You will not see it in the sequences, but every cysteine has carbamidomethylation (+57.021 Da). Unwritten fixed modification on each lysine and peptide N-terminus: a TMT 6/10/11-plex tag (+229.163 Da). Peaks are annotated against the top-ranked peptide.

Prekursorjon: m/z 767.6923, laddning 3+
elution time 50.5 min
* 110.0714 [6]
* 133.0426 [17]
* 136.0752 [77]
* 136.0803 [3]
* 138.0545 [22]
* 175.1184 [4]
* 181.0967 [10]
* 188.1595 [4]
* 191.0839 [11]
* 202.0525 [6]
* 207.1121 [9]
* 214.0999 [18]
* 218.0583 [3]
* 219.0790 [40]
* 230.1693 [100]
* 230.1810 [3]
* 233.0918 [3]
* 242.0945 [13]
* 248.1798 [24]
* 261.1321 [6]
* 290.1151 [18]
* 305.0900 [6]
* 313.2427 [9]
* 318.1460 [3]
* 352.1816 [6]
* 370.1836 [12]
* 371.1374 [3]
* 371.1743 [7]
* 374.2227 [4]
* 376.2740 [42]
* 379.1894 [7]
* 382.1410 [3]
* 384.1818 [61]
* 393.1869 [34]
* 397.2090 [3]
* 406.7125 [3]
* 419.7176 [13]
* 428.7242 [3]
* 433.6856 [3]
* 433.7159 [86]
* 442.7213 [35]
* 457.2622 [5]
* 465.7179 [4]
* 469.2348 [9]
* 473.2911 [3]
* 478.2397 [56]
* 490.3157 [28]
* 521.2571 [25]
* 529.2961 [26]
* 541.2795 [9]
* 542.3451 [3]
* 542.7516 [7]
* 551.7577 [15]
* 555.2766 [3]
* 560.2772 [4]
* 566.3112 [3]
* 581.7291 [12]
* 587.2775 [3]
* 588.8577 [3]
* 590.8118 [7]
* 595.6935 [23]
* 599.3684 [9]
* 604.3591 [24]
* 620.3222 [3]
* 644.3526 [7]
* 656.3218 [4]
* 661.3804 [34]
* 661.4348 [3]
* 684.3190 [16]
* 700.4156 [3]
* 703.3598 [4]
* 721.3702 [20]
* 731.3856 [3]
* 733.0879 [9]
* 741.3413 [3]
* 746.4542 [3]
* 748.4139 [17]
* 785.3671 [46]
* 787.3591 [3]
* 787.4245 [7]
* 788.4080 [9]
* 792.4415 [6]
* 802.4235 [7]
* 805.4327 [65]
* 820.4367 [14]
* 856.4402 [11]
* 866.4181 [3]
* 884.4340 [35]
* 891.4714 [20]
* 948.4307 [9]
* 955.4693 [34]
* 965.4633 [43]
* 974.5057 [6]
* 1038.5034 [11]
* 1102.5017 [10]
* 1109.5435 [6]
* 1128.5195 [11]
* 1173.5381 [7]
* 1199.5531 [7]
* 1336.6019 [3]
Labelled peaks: 376.2740 y1 +K; 490.3157 y2 +N; 604.3591 y3 +N; 661.3804 y4 +G; 748.4139 y5 +S; 805.4327 y6 +G; 965.4633 y7 +C; 1128.5195 y8 +Y; 1199.5531 y9 +A; 374.2227 b2 +SG; 521.2571 b3 +M[Oxidation]; 684.3190 b4 +Y; 785.3671 b5 +T; 884.4340 b6 +V; 955.4693 b7 +A; 1102.5017 b8 +M[Oxidation]; 1173.5381 b9 +A; 1336.6019 b10 +Y; 473.2911 y2-NH3; 644.3526 y4-NH3; 731.3856 y5-NH3; 787.4245 y6-H2O; 788.4080 y6-NH3; 948.4307 y7-NH3; 457.2622 b3-CH4SO; 620.3222 b4-CH4SO; 721.3702 b5-CH4SO; 820.4367 b6-CH4SO; 866.4181 b6-H2O; 891.4714 b7-CH4SO; 1038.5034 b8-CH4SO; 1109.5435 b9-CH4SO; 656.3218 a4; 856.4402 a6; 290.1151 int AM[Oxidation]A; 305.0900 int CGS; 318.1460 int VAM[Oxidation]; 382.1410 int M[Oxidation]AY; 133.0426 imm(C(cam)); 136.0752 imm(Y); 230.1693 intact tag
Best candidate: SGM[Oxidation]YTVAM[Oxidation]AYCGSGNNK (99%)
PTMs: oxidation on M3 and oxidation on M8 | Formula: C90[13C]8H155N23[15N]2O32S3 | Precursor error: -3.9 ppm | Explained intensity: 53% | Protein: 26S proteasome non-ATPase regulatory subunit 1 (Psmd1, Q3TXS7) | Position in protein: 581-597 | Precursor neutral mass: 2300.055 Da

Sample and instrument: The analysed material came from Mus musculus. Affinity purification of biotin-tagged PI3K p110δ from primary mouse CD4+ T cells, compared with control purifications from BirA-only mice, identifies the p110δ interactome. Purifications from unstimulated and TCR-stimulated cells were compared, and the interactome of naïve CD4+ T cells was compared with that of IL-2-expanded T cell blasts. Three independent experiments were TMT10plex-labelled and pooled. Proteolytic enzyme: trypsin. These are HCD spectra acquired on Q Exactive Plus.